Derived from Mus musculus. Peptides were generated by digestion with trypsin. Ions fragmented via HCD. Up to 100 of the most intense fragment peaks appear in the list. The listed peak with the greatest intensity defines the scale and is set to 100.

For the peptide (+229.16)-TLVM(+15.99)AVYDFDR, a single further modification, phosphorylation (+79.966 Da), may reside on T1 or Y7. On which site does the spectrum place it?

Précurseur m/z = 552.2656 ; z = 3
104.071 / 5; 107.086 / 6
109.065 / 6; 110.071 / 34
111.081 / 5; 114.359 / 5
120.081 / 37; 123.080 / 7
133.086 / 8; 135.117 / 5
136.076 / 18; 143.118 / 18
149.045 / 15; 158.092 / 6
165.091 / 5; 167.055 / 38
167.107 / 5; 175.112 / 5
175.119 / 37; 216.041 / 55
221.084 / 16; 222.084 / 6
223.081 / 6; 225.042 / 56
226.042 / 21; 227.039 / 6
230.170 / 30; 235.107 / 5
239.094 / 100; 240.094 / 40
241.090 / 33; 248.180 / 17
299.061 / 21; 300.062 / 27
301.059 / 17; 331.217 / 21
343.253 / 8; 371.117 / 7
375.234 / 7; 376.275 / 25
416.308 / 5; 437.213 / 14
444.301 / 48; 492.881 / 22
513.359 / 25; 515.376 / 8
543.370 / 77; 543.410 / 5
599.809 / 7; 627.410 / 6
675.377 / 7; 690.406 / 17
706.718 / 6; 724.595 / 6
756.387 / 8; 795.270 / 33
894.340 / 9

Ion(s) b2 at 444.301, b3 at 543.370 and y5 at 795.270: match for Y7, no match for T1. The answer is Y7, corresponding to (+229.16)-TLVM(+15.99)AVY(+79.97)DFDR.

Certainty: firm, 99%
Labelled peaks:
m/z 120.081: immonium F
m/z 136.076: immonium Y
m/z 158.092: y1-NH3
m/z 175.119: y1
m/z 216.041: immonium Y(ph)
m/z 230.170: intact tag
m/z 331.217: b1
m/z 416.308: a2
m/z 437.213: y3
m/z 444.301: b2
m/z 515.376: a3
m/z 543.370: b3
m/z 690.406: b4
m/z 795.270: y5
m/z 894.340: y6